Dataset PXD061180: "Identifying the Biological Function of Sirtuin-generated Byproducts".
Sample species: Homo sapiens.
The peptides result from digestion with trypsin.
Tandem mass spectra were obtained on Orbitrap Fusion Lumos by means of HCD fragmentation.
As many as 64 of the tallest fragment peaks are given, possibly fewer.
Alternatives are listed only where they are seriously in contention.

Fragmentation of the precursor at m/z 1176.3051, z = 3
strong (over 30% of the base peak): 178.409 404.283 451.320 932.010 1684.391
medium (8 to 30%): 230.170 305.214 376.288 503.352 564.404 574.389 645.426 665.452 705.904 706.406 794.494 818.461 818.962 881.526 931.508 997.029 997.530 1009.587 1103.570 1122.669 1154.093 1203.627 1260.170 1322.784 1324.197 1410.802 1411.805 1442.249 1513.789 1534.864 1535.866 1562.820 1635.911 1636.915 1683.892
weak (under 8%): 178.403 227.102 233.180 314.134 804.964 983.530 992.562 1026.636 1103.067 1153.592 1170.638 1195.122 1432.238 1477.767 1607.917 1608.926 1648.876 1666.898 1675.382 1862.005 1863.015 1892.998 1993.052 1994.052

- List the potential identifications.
  [+304.2071]-VVAAPQRPGTEPQPEMPDTVLQSETLK[+304.2071]
Conf.: almost certain

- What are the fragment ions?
  227.102: internal EP, 305.214: tag ion, 314.134: internal PDT, 376.288: a1, 404.283: b1, 451.320: y1, 503.352: b2, 564.404: y2, 574.389: b3, 645.426: b4, 665.452: y3, 705.904: b11++, 706.406: b11++ iso1, 794.494: y4, 818.461: b13++, 818.962: b13++ iso1, 881.526: y5, 931.508: b15++, 932.010: b15++ iso1, 992.562: y6-NH3, 997.029: b16++, 997.530: b16++ iso1, 1009.587: y6, 1026.636: b7, 1103.067: b18++, 1122.669: y7, 1153.592: b19++, 1154.093: b19++ iso1, 1170.638: precursor-NH3+++, 1322.784: y9, 1410.802: b11, 1411.805: b11 iso1, 1534.864: y11, 1535.866: y11 iso1, 1607.917: a13, 1608.926: a13 iso1, 1635.911: b13, 1636.915: b13 iso1, 1648.876: y12-NH3, 1862.005: b15, 1863.015: b15 iso1, 1993.052: b16, 1994.052: b16 iso1